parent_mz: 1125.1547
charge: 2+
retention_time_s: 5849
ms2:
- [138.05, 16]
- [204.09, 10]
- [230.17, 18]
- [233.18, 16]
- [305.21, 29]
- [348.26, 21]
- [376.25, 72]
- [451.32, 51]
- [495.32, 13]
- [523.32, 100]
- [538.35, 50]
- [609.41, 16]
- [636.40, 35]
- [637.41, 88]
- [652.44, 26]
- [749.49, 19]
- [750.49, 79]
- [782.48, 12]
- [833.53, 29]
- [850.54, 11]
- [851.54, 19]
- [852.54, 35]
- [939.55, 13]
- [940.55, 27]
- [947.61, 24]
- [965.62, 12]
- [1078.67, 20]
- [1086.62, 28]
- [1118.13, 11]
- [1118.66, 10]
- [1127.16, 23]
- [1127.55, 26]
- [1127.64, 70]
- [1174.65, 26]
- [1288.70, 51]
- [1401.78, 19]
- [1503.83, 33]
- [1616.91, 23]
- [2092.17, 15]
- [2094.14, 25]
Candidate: [TMTpro]-AFIITINSFGTELSK[TMTpro]
Probability: 99%
Mods: a TMTpro tag on the N-terminus and a TMTpro tag on K15
Formula: C92[13C]14H171N19[15N]4O29
Precursor error: -0.7 ppm
Matched intensity: 33%
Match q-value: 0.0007
Source protein: ATPase H+ transporting V0 subunit D1 (Atp6v0d1, F7FFW7)
Position in protein: 282-296
Neutral mass: 2248.295 Da
Fragment ions: 305.21 whole tag; 348.26 a1; 376.25 b1; 451.32 y1; 495.32 a2; 523.32 b2; 538.35 y2; 636.40 b3; 749.49 b4; 850.54 b5

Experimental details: The sample originates from Rattus norvegicus. Recorded for this sample: material: hippocampus; time: aged (70 weeks old at start); tmt mix: ethanol gavage and water gavage rats; fraction: 22. Proteins were cut into peptides with trypsin. MS used: Q Exactive HF.